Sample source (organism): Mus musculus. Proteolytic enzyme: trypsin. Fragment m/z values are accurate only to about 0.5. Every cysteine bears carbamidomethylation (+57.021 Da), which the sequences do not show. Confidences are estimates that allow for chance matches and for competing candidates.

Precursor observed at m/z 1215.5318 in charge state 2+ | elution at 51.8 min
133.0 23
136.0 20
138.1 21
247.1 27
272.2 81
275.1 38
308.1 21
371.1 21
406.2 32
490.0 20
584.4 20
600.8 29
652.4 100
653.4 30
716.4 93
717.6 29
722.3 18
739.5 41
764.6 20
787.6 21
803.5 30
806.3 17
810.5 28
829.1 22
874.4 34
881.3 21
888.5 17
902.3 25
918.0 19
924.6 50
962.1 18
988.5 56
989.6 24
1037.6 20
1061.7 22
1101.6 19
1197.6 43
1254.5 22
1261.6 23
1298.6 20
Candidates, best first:
- VFCNMETGETCINASPM(+15.99)TVPR - 99%
Modified residues: oxidation on M17
Molecular formula: C99H160N28O35S4
Precursor mass error: +0.3 ppm
Explained intensity: 42%
Cleavages seen: 9 of 20
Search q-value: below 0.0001
Taxon: Mus musculus
Neutral mass: 2429.049 Da
Peak assignments:
  652.4 b5
  716.4 y6
  272.2 y2
  988.5 y9
  874.4 y8
  803.5 y7
  653.4 b5 13C
  247.1 b2
  989.6 y9 13C
  1261.6 y11
  1101.6 y10